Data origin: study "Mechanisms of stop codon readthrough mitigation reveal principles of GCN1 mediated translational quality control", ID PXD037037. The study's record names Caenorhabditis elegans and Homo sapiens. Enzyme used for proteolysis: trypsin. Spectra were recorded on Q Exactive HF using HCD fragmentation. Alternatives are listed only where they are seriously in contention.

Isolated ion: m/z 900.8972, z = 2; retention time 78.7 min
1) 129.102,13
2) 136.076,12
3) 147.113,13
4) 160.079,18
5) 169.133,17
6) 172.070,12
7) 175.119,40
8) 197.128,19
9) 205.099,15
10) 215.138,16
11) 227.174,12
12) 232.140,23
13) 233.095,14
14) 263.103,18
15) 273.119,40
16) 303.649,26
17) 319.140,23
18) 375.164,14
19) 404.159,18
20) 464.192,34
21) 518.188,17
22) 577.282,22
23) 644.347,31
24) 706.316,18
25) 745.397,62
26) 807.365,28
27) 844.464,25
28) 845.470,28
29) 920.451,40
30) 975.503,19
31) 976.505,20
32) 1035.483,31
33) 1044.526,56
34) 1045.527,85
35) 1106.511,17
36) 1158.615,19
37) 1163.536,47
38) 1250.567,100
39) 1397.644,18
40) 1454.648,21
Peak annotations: y1 +R = 175.119, y3 +C(cam)Q(deam) = 464.192, y4 +I = 577.282, y5 +E = 706.316, y6 +T = 807.365, y7 +L = 920.451, y8 +D = 1035.483, y9 +A = 1106.511, y10 +G = 1163.536, y11 +S = 1250.567, y12 +F = 1397.644, y13 +G = 1454.648, b2 +MT = 233.095, b4 +NG = 404.159, a2 = 205.099, a3 = 319.140, int NG = 172.070, int LT-H2O = 197.128, int LT = 215.138, int TNG = 273.119
Possible peptides:
#1 MTNGFSGADLTEIC(cam)Q(deam)R [confident]
Molecular formula: C73H117N21O28S2 | Matched intensity: 52% | Bond coverage: 13 of 15 | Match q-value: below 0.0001 | Taxon: Homo sapiens | Order not fixed by the main ion series: M1-T2, C14-Q15